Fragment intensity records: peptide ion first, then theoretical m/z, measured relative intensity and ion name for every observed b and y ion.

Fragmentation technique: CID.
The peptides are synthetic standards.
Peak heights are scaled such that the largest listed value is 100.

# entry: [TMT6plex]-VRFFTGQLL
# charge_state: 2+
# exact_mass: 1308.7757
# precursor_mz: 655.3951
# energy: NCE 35
m/z|Relative (%)|Ion
245.1860|3|y2
329.2386|1|b1
440.7657|2|b5²⁺
469.2765|5|b6²⁺
485.3397|2|b2
533.3058|100|b7²⁺
589.8478|82|b8²⁺
632.4081|3|b3
779.4766|3|b4
880.5242|2|b5
937.5457|4|b6
981.5516|3|y8
1065.6042|22|b7
1178.6884|2|b8

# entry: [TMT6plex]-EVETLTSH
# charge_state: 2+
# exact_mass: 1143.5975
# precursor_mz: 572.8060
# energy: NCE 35
m/z|Relative (%)|Ion
243.1088|33|y2
344.1565|27|y3
359.2128|16|b1
457.2405|7|y4
458.2812|15|b2
558.2882|35|y5
587.3238|31|b3
687.3308|4|y6
688.3715|31|b4
786.3992|7|y7
801.4556|69|b5
902.5032|100|b6
989.5353|91|b7

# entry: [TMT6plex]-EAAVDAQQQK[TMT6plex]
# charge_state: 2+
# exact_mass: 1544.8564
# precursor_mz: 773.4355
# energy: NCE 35
m/z|Relative (%)|Ion
359.2128|17|b1
376.2757|14|y1
430.2499|9|b2
473.7614|9|y6²⁺
501.2870|42|b3
504.3343|9|y2
558.8141|2|y8²⁺
594.3327|2|y9²⁺
600.3555|28|b4
632.3929|20|y3
715.3824|100|b5
760.4515|10|y4
786.4195|5|b6
831.4886|99|y5
914.4781|15|b7
946.5155|36|y6
1042.5366|14|b8
1045.5840|15|y7
1116.6211|9|y8
1170.5952|12|b9
1187.6582|16|y9

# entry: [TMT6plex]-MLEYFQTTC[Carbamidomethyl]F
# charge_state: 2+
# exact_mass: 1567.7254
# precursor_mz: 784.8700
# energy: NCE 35
m/z|Relative (%)|Ion
326.1169|64|y2
361.2107|4|b1
427.1646|22|y3
474.2948|7|b2
528.2123|40|y4
603.3373|36|b3
656.2708|40|y5
766.4007|100|b4
803.3392|29|y6
913.4691|47|b5
966.4026|22|y7
1041.5277|76|b6
1095.4452|9|y8
1142.5753|49|b7
1208.5293|4|y9
1243.6230|95|b8

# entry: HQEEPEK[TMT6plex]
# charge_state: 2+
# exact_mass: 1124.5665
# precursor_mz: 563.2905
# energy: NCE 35
m/z|Relative (%)|Ion
266.1248|33|b2
311.1350|2|b5²⁺
376.2757|23|y1
395.1674|14|b3
430.7318|2|y5²⁺
494.7611|36|y6²⁺
505.3183|9|y2
524.2100|56|b4
602.3711|100|y3
621.2627|2|b5
731.4137|17|y4
750.3053|2|b6
860.4563|40|y5
988.5148|2|y6

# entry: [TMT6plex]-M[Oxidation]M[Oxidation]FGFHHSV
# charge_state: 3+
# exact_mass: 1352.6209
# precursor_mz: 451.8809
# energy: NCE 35
m/z|Relative (%)|Ion
205.1183|23|y2
240.1217|8|y4²⁺
313.6559|13|y5²⁺
342.1772|32|y3
377.2056|34|b1
415.7008|17|y7²⁺
479.2361|30|y4
489.2185|6|y8²⁺
506.7328|19|b6²⁺
524.2410|57|b2
575.2622|100|b7²⁺
618.7782|98|b8²⁺
626.3045|32|y5
671.3094|6|b3
683.3260|55|y6
728.3309|28|b4
830.3944|4|y7
875.3993|6|b5
1012.4582|6|b6

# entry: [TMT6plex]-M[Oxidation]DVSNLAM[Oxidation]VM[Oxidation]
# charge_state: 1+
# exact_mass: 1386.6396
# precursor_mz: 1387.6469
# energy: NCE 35
m/z|Relative (%)|Ion
492.2325|6|b2
591.3010|7|b3
678.3330|5|b4
710.3212|1|y6
792.3759|12|b5
797.3532|2|y7
896.4216|3|y8
905.4600|34|b6
976.4971|43|b7
1011.4485|1|y9
1123.5325|39|b8
1222.6010|100|b9

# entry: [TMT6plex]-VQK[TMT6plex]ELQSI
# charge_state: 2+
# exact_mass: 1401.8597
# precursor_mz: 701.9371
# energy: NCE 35
m/z|Relative (%)|Ion
329.2386|9|b1
457.2972|5|b2
472.3025|40|b4²⁺
528.8445|36|b5²⁺
537.8215|8|y7²⁺
592.8738|100|b6²⁺
636.3898|27|b7²⁺
814.5551|2|b3
943.5977|6|b4
946.5771|6|y6
1056.6818|9|b5
1074.6356|11|y7